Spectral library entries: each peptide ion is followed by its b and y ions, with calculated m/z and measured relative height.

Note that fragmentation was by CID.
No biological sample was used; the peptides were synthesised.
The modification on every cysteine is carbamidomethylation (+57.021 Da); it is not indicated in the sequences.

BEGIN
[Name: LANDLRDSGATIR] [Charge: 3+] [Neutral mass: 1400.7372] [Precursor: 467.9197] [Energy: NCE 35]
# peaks
Peak: 185.128 / 7 b2
Peak: 389.251 / 2 y3
Peak: 414.198 / 4 b4
Peak: 438.238 / 3 y8^2+
Peak: 443.225 / 1 b8^2+
Peak: 460.288 / 1 y4
Peak: 494.780 / 20 y9^2+
Peak: 517.309 / 3 y5
Peak: 552.294 / 5 y10^2+
Peak: 609.315 / 100 y11^2+
Peak: 644.834 / 27 y12^2+
END

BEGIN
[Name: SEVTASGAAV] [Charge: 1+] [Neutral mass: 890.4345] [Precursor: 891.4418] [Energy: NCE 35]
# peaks
Peak: 404.214 / 3 y5
Peak: 475.251 / 5 y6
Peak: 488.235 / 3 b5
Peak: 575.267 / 5 b6
Peak: 576.299 / 5 y7
Peak: 632.289 / 4 b7
Peak: 675.367 / 8 y8
Peak: 703.326 / 46 b8
Peak: 774.363 / 100 b9
END

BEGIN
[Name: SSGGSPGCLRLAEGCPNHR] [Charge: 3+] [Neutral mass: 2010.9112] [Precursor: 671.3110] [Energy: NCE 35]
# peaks
Peak: 370.666 / 2 y6^2+
Peak: 376.146 / 4 b5
Peak: 523.274 / 6 y4
Peak: 527.248 / 2 y9^2+
Peak: 572.282 / 2 b12^2+
Peak: 605.299 / 4 y10^2+
Peak: 636.804 / 7 b13^2+
Peak: 661.841 / 16 y11^2+
Peak: 665.314 / 14 b14^2+
Peak: 740.326 / 5 y6
Peak: 741.856 / 3 y12^2+
Peak: 745.330 / 2 b15^2+
Peak: 770.367 / 5 y13^2+
Peak: 803.335 / 1 b9
Peak: 818.893 / 100 y14^2+
Peak: 862.409 / 9 y15^2+
Peak: 869.368 / 9 y7
Peak: 890.920 / 9 y16^2+
Peak: 919.431 / 30 y17^2+
Peak: 940.405 / 1 y8
Peak: 962.947 / 2 y18^2+
END

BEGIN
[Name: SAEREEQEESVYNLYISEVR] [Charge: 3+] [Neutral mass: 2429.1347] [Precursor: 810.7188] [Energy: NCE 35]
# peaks
Peak: 245.635 / 2 y4^2+
Peak: 274.187 / 16 y2
Peak: 287.135 / 1 b5^2+
Peak: 288.119 / 2 b3
Peak: 302.177 / 1 y5^2+
Peak: 351.656 / 2 b6^2+
Peak: 383.708 / 3 y6^2+
Peak: 403.230 / 27 y3
Peak: 415.686 / 3 b7^2+
Peak: 440.250 / 2 y7^2+
Peak: 444.220 / 3 b4
Peak: 480.207 / 10 b8^2+
Peak: 490.262 / 54 y4
Peak: 497.272 / 2 y8^2+
Peak: 544.728 / 7 b9^2+
Peak: 573.263 / 21 b5
Peak: 578.803 / 12 y9^2+
Peak: 588.244 / 7 b10^2+
Peak: 603.346 / 49 y5
Peak: 637.778 / 14 b11^2+
Peak: 671.854 / 4 y11^2+
Peak: 702.305 / 7 b6
Peak: 719.310 / 23 b12^2+
Peak: 736.375 / 9 y12^2+
Peak: 766.409 / 100 y6
Peak: 776.332 / 24 b13^2+
Peak: 800.896 / 1 y13^2+
Peak: 830.364 / 8 b7
Peak: 832.874 / 86 b14^2+
Peak: 864.926 / 3 y14^2+
Peak: 879.493 / 20 y7
Peak: 914.405 / 40 b15^2+
Peak: 929.447 / 8 y15^2+
Peak: 959.406 / 7 b8
Peak: 970.947 / 34 b16^2+
Peak: 993.536 / 37 y8
Peak: 1014.463 / 59 b17^2+
Peak: 1072.019 / 2 y17^2+
Peak: 1078.985 / 28 b18^2+
Peak: 1088.449 / 11 b9
Peak: 1128.519 / 32 b19^2+
Peak: 1156.600 / 42 y9
Peak: 1172.059 / 2 y19^2+
Peak: 1175.481 / 5 b10
Peak: 1255.668 / 2 y10
Peak: 1274.550 / 17 b11
Peak: 1342.700 / 5 y11
Peak: 1437.613 / 2 b12
Peak: 1551.656 / 1 b13
Peak: 1664.740 / 2 b14
END

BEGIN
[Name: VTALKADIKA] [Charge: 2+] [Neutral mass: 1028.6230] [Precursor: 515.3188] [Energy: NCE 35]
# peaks
Peak: 201.123 / 8 b2
Peak: 218.150 / 8 y2
Peak: 257.173 / 1 b5^2+
Peak: 272.160 / 4 b3
Peak: 323.200 / 1 y6^2+
Peak: 331.234 / 67 y3
Peak: 385.245 / 8 b4
Peak: 406.747 / 1 b8^2+
Peak: 415.261 / 15 y8^2+
Peak: 446.261 / 2 y4
Peak: 465.785 / 12 y9^2+
Peak: 470.795 / 18 b9^2+
Peak: 584.377 / 4 b6
Peak: 645.393 / 12 y6
Peak: 699.404 / 100 b7
Peak: 758.477 / 8 y7
Peak: 812.488 / 26 b8
Peak: 829.514 / 18 y8
Peak: 930.562 / 1 y9
END

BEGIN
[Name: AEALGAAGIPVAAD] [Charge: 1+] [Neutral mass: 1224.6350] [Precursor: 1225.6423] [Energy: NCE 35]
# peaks
Peak: 472.240 / 18 y5
Peak: 513.267 / 2 b6
Peak: 584.304 / 2 b7
Peak: 585.324 / 2 y6
Peak: 641.325 / 17 b8
Peak: 642.346 / 8 y7
Peak: 713.383 / 5 y8
Peak: 754.409 / 100 b9
Peak: 841.441 / 6 y10
Peak: 851.462 / 6 b10
Peak: 950.531 / 14 b11
Peak: 954.525 / 4 y11
Peak: 1021.568 / 14 b12
Peak: 1025.563 / 2 y12
Peak: 1092.605 / 26 b13
END

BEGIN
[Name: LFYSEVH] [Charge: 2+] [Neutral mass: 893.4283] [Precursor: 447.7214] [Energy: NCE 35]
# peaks
Peak: 156.077 / 1 y1
Peak: 255.145 / 2 y2
Peak: 261.160 / 36 b2
Peak: 317.645 / 2 y5^2+
Peak: 384.188 / 2 y3
Peak: 391.179 / 1 y6^2+
Peak: 424.223 / 5 b3
Peak: 471.220 / 12 y4
Peak: 634.283 / 100 y5
Peak: 781.352 / 5 y6
END

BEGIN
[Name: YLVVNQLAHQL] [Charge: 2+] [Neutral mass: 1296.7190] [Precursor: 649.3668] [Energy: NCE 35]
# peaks
Peak: 260.160 / 5 y2
Peak: 277.155 / 52 b2
Peak: 355.203 / 3 y6^2+
Peak: 376.223 / 41 b3
Peak: 397.219 / 68 y3
Peak: 412.225 / 3 y7^2+
Peak: 461.759 / 5 y8^2+
Peak: 468.257 / 38 y4
Peak: 475.292 / 21 b4
Peak: 511.293 / 20 y9^2+
Peak: 519.790 / 4 b9^2+
Peak: 567.835 / 4 y10^2+
Peak: 581.341 / 32 y5
Peak: 583.819 / 72 b10^2+
Peak: 589.334 / 12 b5
Peak: 709.399 / 15 y6
Peak: 717.393 / 15 b6
Peak: 823.442 / 100 y7
Peak: 830.477 / 17 b7
Peak: 901.514 / 33 b8
Peak: 922.510 / 81 y8
Peak: 1021.579 / 67 y9
Peak: 1038.573 / 12 b9
Peak: 1134.663 / 1 y10
Peak: 1166.632 / 2 b10
END

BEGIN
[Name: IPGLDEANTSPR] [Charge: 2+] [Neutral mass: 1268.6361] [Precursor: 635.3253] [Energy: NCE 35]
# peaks
Peak: 268.166 / 4 b3
Peak: 272.172 / 3 y2
Peak: 359.204 / 3 y3
Peak: 381.250 / 1 b4
Peak: 460.251 / 3 y4
Peak: 496.277 / 4 b5
Peak: 574.294 / 5 y5
Peak: 578.783 / 100 y11^2+
Peak: 645.331 / 6 y6
Peak: 774.374 / 11 y7
Peak: 810.399 / 2 b8
Peak: 889.401 / 17 y8
Peak: 911.447 / 1 b9
Peak: 1002.485 / 3 y9
Peak: 1059.506 / 13 y10
Peak: 1156.559 / 2 y11
END

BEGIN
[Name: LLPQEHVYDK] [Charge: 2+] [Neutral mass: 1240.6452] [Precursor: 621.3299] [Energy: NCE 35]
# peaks
Peak: 227.175 / 2 b2
Peak: 425.203 / 2 y3
Peak: 490.764 / 1 b8^2+
Peak: 508.246 / 100 y8^2+
Peak: 564.788 / 3 y9^2+
Peak: 661.330 / 1 y5
Peak: 790.373 / 2 y6
Peak: 1015.484 / 11 y8
END

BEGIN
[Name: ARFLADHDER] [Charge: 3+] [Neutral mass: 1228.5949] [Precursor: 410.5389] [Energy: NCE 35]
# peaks
Peak: 175.119 / 14 y1
Peak: 228.146 / 3 b2
Peak: 244.653 / 2 b4^2+
Peak: 278.627 / 77 y4^2+
Peak: 280.171 / 3 b5^2+
Peak: 304.162 / 100 y2
Peak: 336.141 / 14 y5^2+
Peak: 337.685 / 3 b6^2+
Peak: 371.659 / 8 y6^2+
Peak: 375.214 / 17 b3
Peak: 406.214 / 2 b7^2+
Peak: 419.188 / 33 y3
Peak: 428.201 / 5 y7^2+
Peak: 463.728 / 89 b8^2+
Peak: 488.298 / 19 b4
Peak: 501.736 / 8 y8^2+
Peak: 528.249 / 18 b9^2+
Peak: 556.247 / 19 y4
Peak: 559.335 / 17 b5
Peak: 671.274 / 8 y5
Peak: 674.362 / 57 b6
Peak: 742.311 / 3 y6
END

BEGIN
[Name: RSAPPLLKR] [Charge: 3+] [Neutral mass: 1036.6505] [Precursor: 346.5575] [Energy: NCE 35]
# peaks
Peak: 158.092 / 3 b3^2+
Peak: 175.119 / 25 y1
Peak: 206.619 / 37 b4^2+
Peak: 208.653 / 9 y3^2+
Peak: 244.140 / 2 b2
Peak: 255.145 / 39 b5^2+
Peak: 265.195 / 2 y4^2+
Peak: 303.214 / 41 y2
Peak: 311.687 / 8 b6^2+
Peak: 313.721 / 13 y5^2+
Peak: 315.178 / 100 b3
Peak: 362.247 / 23 y6^2+
Peak: 368.229 / 7 b7^2+
Peak: 397.766 / 3 y7^2+
Peak: 412.230 / 53 b4
Peak: 416.298 / 93 y3
Peak: 432.277 / 4 b8^2+
Peak: 441.282 / 13 y8^2+
Peak: 529.382 / 33 y4
Peak: 622.367 / 16 b6
Peak: 626.435 / 25 y5
Peak: 723.488 / 2 y6
Peak: 735.451 / 2 b7
END